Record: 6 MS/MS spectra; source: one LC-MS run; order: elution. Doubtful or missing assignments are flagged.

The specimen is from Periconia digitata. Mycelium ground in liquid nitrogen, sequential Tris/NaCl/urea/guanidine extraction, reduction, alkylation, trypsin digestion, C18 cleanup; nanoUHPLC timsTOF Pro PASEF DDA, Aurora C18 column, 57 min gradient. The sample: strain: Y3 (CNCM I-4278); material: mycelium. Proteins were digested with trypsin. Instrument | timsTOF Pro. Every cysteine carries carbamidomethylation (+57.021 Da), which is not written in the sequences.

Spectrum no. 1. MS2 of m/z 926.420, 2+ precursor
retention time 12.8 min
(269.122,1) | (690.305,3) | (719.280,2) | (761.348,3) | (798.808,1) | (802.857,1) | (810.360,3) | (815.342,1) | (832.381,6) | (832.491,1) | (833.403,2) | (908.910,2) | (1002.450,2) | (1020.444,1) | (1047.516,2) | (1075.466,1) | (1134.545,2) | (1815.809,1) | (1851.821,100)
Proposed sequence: AGSDTSEASTIAANQDGTR
Probability correct: 60%
Next best: anything else 40%
Peak assignments: 690.305 y6; 719.280 b8; 761.348 y7; 810.360 y16-NH3^2; 815.342 y8-NH3; 832.381 y8; 1002.450 b11-H2O; 1020.444 b11; 1851.821 parent

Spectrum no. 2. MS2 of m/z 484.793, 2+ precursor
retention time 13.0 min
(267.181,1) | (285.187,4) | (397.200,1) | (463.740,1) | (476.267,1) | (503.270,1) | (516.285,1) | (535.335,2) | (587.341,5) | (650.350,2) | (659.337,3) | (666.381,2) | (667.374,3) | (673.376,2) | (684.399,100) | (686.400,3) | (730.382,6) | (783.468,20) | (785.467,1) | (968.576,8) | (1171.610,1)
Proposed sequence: GKVPLEGIR
Probability correct: 80%
Next best: anything else 20%
Peak assignments: 267.181 b3-H2O; 285.187 b3; 587.341 y5; 666.381 y6-H2O; 667.374 y6-NH3; 684.399 y6; 783.468 y7

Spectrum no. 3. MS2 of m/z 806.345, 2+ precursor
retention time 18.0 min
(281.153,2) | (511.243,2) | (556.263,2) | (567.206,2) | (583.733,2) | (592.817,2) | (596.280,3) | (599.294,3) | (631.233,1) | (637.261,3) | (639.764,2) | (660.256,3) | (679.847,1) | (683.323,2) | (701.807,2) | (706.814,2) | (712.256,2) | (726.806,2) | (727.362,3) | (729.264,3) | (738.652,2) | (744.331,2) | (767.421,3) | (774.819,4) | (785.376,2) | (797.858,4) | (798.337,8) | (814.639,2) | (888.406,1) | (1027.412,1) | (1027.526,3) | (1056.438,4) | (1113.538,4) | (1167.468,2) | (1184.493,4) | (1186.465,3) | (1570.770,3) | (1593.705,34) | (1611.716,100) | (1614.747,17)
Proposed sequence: QAVEQGDQDMFSEK
Probability correct: 60%
Next best: anything else 40%
Peak assignments: 556.263 b5; 583.733 y10-H2O^2; 706.814 y12^2; 1056.438 y9; 1167.468 y10-NH3; 1184.493 y10

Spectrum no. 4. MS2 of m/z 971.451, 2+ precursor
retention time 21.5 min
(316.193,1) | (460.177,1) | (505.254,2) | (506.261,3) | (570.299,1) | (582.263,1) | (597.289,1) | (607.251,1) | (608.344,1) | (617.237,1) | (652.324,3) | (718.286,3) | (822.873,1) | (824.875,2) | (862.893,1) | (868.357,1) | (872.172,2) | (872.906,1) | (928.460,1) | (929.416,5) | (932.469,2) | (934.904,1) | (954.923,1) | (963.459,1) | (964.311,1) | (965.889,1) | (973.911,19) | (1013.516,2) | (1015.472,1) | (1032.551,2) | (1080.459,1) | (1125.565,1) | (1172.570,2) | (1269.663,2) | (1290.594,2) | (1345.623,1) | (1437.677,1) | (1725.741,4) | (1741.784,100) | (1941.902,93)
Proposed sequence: SIPQGNSSGTPTYFPSSSK
Probability correct: 65%
Next best: anything else 35%
Peak assignments: 505.254 y5; 597.289 b6; 652.324 y6; 822.873 y16^2; 862.893 y17-NH3^2; 929.416 b10; 1290.594 b13; 1345.623 y13; 1437.677 b14; 1741.784 y17; 1941.902 parent

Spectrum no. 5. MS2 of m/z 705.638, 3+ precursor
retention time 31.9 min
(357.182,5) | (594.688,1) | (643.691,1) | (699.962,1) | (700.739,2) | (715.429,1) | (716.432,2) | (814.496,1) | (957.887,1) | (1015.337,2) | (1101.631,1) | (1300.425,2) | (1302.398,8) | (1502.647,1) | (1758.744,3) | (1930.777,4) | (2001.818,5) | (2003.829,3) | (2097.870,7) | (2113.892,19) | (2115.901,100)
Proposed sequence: LAGDPCNAYGNDVEVLNLK plus an iron(III) ion in place of three protons (+52.911 Da), site not determined
Probability correct: 40%
Next best: anything else 60%
Peak assignments: 357.182 b4; 699.962 parent-NH3^3; 715.429 y6; 814.496 y7; 1758.744 y15; 1930.777 y17; 2001.818 y18

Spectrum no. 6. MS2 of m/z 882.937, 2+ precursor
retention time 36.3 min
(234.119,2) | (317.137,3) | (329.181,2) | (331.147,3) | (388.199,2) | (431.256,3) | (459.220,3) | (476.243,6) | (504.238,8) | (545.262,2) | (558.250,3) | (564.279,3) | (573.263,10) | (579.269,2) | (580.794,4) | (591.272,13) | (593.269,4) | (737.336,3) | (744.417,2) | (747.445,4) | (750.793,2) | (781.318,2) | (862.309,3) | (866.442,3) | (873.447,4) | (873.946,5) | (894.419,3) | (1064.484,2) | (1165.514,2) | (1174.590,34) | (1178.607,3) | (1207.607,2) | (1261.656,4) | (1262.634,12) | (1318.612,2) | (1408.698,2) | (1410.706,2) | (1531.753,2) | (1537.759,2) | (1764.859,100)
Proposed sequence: AGDLFSPDTNFGPLVSK
Probability correct: 90%
Mods: none; Monoisotopic mass: 1763.8730 Da
Peak assignments: 504.238 b5; 573.263 b6-H2O; 591.272 b6; 747.445 y7; 873.946 parent-H2O^2; 1165.514 b11; 1174.590 y11; 1261.656 y12; 1408.698 y13; 1531.753 b15